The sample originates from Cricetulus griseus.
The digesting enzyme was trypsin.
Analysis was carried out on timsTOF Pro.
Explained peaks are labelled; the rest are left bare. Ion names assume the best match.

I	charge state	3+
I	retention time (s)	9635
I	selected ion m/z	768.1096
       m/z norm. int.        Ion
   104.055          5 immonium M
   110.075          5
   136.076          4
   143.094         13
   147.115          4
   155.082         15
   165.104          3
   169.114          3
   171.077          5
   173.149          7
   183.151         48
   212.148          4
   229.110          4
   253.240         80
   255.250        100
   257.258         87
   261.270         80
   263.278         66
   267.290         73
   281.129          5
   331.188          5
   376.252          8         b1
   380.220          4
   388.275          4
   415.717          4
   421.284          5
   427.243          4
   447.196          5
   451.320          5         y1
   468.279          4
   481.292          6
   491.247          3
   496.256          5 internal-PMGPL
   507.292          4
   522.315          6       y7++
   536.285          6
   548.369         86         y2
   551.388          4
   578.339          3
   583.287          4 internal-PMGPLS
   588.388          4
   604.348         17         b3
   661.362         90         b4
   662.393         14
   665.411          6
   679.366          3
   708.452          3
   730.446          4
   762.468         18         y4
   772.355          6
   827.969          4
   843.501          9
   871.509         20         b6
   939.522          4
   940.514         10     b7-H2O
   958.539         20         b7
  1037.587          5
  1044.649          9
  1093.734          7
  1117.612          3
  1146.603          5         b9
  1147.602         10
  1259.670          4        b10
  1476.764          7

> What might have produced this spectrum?
1) [TMTpro]-APMGPLSMGLPLAVDPK[TMTpro]: 0.99

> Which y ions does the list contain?
y1, y2, y4 and y7.

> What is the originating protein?
Nuclear receptor corepressor 2 (I79_015569, G3HX52), residues 1134 to 1150 (other genes whose proteins hold it: 4).

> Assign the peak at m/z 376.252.
The peak at m/z 376.252 is b1: the first residue (A), charge 1+.

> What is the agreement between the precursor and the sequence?
From the calculated m/z, 768.1101, an error of -0.7 ppm follows.